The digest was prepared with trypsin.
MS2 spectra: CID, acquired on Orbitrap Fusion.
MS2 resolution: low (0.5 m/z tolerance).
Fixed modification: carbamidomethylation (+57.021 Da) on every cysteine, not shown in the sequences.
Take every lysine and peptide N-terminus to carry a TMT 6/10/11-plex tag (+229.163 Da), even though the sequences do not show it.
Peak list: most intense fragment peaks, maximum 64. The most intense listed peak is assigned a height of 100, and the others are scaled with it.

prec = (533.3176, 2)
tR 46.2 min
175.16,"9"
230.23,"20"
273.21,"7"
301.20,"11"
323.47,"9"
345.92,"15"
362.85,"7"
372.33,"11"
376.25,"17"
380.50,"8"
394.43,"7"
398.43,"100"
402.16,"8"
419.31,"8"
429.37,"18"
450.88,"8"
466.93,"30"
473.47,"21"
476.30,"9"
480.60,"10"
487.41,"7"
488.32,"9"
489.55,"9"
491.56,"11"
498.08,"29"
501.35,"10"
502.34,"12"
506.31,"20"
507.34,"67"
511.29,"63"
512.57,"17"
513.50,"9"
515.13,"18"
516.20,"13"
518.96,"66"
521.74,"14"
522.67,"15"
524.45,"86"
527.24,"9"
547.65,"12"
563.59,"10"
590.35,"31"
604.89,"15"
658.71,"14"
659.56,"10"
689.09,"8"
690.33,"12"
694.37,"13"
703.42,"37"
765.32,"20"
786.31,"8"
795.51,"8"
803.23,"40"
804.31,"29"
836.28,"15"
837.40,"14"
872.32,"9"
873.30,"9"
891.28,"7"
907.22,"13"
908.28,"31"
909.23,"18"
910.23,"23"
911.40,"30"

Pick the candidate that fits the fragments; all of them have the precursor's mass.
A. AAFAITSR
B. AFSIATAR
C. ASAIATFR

A
The b and y ions that match come to 13 for A, 4 for B and 4 for C.

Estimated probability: 99%
Interpreted peaks: 524.45 -> precursor-H2O++, 518.96 -> b(3), 703.42 -> b(5), 590.35 -> b(4), 765.32 -> y(7), 694.37 -> y(6), 301.20 -> b(1), 372.33 -> b(2), 501.35 -> b(3)-H2O, 476.30 -> y(4), 175.16 -> y(1), 786.31 -> b(6)-H2O, 891.28 -> b(7), 273.21 -> a(1)